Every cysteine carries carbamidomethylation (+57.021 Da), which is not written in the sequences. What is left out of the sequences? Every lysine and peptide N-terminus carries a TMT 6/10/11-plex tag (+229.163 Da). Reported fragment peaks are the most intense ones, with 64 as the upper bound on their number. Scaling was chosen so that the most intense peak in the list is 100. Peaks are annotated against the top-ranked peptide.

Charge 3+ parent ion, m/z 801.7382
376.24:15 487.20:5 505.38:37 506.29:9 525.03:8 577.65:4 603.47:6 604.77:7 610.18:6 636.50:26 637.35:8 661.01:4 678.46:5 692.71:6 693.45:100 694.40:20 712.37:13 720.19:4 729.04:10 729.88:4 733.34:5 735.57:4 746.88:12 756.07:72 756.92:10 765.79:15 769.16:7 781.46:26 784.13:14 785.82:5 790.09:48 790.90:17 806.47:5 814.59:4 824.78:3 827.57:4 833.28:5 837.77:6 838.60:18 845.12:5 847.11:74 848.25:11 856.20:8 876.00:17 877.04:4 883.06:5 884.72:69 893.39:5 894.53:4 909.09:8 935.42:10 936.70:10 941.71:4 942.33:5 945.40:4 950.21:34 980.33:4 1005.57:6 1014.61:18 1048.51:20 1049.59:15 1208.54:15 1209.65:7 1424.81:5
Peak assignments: y1 +K 376.24 | y2 +E 505.38 | y3 +M 636.50 | y4 +G 693.45 | y6 +SL 893.39 | y10(2+) 678.46 | b7 935.42 | b8 +L 1048.51 | b8(2+) 525.03 | b9 +C 1208.54 | b9(2+) 604.77 | b11(2+) +TN 712.37 | b12(2+) +S 756.07 | b15(2+) +SLG 884.72 | b16(2+) +M 950.21 | b17(2+) +E 1014.61 | b12-H2O(2+) 746.88 | b14-H2O(2+) 847.11 | b17-H2O(2+) 1005.57 | y2+i 506.29 | y3+i 637.35 | y4+i 694.40 | b8+i 1049.59 | b9+i 1209.65
Peptide call: GFGSVEELCTNSSLGMEK (99%)
Modified residues: only the fixed ones; Calculated monoisotopic mass: 2402.1863 Da; Share of listed intensity explained: 64%; Protein: DNA excision repair protein ERCC-6-like (ERCC6L, Q2NKX8); Residues the ladder does not order: G1-E7, T10-N11, S13-L14

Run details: The sample originates from Homo sapiens. Sample conditions: fraction: 5. The proteins underwent trypsin digestion. Mass spectrometer Orbitrap Fusion Lumos, fragmentation CID. Expect fragment mass errors of up to 0.5 m/z.